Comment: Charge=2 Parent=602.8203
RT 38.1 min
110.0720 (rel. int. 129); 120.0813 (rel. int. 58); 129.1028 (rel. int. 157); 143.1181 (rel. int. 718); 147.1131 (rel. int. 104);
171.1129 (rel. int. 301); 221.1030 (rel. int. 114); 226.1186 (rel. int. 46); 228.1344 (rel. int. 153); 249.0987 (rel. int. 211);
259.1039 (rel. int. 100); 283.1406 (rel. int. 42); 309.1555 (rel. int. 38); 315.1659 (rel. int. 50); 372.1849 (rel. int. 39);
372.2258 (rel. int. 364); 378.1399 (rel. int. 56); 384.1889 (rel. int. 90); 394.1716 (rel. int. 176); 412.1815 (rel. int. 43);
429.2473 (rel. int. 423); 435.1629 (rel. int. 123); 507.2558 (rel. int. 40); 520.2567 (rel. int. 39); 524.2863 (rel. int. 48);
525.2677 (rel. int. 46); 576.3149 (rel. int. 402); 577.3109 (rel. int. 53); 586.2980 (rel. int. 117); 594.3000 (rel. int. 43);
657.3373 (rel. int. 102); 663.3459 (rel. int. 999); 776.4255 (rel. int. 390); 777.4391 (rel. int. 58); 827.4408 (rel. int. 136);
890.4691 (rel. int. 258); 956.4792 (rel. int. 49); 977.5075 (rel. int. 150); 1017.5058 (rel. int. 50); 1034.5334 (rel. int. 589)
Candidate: GLGSNLSFGPGAK
How sure: very high
Formula: C53H85N15O17 | Mass error: +1.0 ppm | Explained intensity: 78% | Cleavages seen: 9 of 12 | Order not shown by the fragments: G1-L2, P10-A12
Fragment assignments:
110.0720 (rel. int. 129) = n/a; 120.0813 (rel. int. 58) = imm. F; 129.1028 (rel. int. 157) = y1-H2O; 143.1181 (rel. int. 718) = a2; 147.1131 (rel. int. 104) = y1;
171.1129 (rel. int. 301) = b2; 221.1030 (rel. int. 114) = n/a; 226.1186 (rel. int. 46) = int PGA; 228.1344 (rel. int. 153) = b3; 249.0987 (rel. int. 211) = n/a;
259.1039 (rel. int. 100) = int GSN; 283.1406 (rel. int. 42) = int GPGA; 309.1555 (rel. int. 38) = n/a; 315.1659 (rel. int. 50) = b4; 372.1849 (rel. int. 39) = n/a;
372.2258 (rel. int. 364) = y4; 378.1399 (rel. int. 56) = n/a; 384.1889 (rel. int. 90) = n/a; 394.1716 (rel. int. 176) = n/a; 412.1815 (rel. int. 43) = b5-NH3;
429.2473 (rel. int. 423) = y5; 435.1629 (rel. int. 123) = n/a; 507.2558 (rel. int. 40) = n/a; 520.2567 (rel. int. 39) = n/a; 524.2863 (rel. int. 48) = b6-H2O;
525.2677 (rel. int. 46) = b6-NH3; 576.3149 (rel. int. 402) = y6; 577.3109 (rel. int. 53) = n/a; 586.2980 (rel. int. 117) = n/a; 594.3000 (rel. int. 43) = p-NH3++;
657.3373 (rel. int. 102) = n/a; 663.3459 (rel. int. 999) = y7; 776.4255 (rel. int. 390) = y8; 777.4391 (rel. int. 58) = n/a; 827.4408 (rel. int. 136) = n/a;
890.4691 (rel. int. 258) = y9; 956.4792 (rel. int. 49) = n/a; 977.5075 (rel. int. 150) = y10; 1017.5058 (rel. int. 50) = y11-NH3; 1034.5334 (rel. int. 589) = y11

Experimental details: The sample originates from Homo sapiens. Dissociation method: HCD.